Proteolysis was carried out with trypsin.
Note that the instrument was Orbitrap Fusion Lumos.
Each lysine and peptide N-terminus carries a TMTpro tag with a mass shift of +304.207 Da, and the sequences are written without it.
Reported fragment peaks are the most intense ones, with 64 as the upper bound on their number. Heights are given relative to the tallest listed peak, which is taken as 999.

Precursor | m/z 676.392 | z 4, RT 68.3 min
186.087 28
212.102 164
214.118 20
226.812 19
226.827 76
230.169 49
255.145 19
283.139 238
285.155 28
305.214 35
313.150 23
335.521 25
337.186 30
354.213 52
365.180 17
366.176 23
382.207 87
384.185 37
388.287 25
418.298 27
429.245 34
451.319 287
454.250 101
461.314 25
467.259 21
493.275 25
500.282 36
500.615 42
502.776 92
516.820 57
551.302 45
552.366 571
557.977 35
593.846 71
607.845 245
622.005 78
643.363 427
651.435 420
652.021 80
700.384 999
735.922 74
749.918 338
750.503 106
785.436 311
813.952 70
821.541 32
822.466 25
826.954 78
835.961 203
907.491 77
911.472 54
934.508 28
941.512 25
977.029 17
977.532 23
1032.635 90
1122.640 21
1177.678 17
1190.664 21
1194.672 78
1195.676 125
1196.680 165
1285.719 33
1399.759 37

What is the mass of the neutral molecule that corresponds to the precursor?
M = (m/z − 1.00728) × 4 = 2701.539 Da.

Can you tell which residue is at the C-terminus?
Lysine (K)

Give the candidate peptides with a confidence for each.
RPDYAPPLANVATPNAVVTK
Match probability: 99%
Alternative assignments: none close

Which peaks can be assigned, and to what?
451.319 (y1); 552.366 (y2); 651.435 (y3); 750.503 (y4); 821.541 (y5); 1032.635 (y7); 516.820 (y7++); 461.314 (b1); 907.491 (b5); 454.250 (b5++); 502.776 (b6++); 551.302 (b7++); 607.845 (b8++); 1285.719 (b9); 643.363 (b9++); 1399.759 (b10); 700.384 (b10++); 749.918 (b11++); 785.436 (b12++); 835.961 (b13++); 941.512 (b15++); 977.029 (b16++); 1196.680 (b8-H2O); 826.954 (b13-H2O++); 186.087 (int AN); 212.102 (int PN); 214.118 (int NV); 283.139 (int PNA); 285.155 (int ANV); 313.150 (int TPN); 382.207 (int PNAV); 384.185 (int ATPN); 493.275 (int PPLAN); 305.214 (intact tag); 977.532 (b16++ 13C)

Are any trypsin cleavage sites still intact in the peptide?
It has none.

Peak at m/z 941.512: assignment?
The peak at m/z 941.512 comes from b15++, that is, the first 15 residues (RPDYAPPLANVATPN), charge 2+.

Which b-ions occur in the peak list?
b1, b5, b6, b7, b8, b9, b10, b11, b12, b13, b15 and b16.